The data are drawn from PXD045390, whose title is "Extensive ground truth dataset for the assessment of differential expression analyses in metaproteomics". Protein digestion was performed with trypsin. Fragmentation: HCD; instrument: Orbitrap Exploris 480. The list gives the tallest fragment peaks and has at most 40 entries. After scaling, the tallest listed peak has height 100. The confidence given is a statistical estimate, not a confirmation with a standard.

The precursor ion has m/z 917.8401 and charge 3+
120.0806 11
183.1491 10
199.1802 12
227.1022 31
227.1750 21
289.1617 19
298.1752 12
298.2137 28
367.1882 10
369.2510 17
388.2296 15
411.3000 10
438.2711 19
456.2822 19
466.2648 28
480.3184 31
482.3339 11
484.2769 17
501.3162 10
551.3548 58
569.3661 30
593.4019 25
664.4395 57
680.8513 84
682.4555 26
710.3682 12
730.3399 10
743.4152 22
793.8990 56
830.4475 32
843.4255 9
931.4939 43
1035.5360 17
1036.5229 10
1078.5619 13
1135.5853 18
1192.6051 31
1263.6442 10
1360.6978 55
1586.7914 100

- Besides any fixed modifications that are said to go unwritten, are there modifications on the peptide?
  No, nothing to report.

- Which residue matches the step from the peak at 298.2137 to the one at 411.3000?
  The step is 113.0863; leucine or isoleucine (L/I) has residue mass 113.0841 and matches it.

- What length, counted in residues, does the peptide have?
  28 residues in total.

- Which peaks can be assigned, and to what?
  289.1617 (y2), 388.2296 (y3), 501.3162 (y4), 743.4152 (y7), 830.4475 (y8), 931.4939 (y9), 1078.5619 (y10), 1135.5853 (y11), 1192.6051 (y12), 1263.6442 (y13), 1360.6978 (y14), 680.8513 (y14^2), 1586.7914 (y16), 793.8990 (y16^2), 843.4255 (y17^2), 1035.5360 (y21^2), 227.1750 (b2), 298.2137 (b3), 411.3000 (b4), 482.3339 (b5), 569.3661 (b6), 682.4555 (b7), 551.3548 (b6-H2O), 664.4395 (b7-H2O), 199.1802 (a2), 227.1022 (internal-PE), 298.1752 (internal-SIP), 369.2510 (internal-LAIA), 484.2769 (internal-PISSV), 120.0806 (immonium F)

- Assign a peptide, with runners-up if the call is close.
  ILAIASIPISSVPEPAGGFTSGNALVNR (confident)

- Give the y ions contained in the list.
  y2, y3, y4, y7, y8, y9, y10, y11, y12, y13, y14, y16, y17 and y21.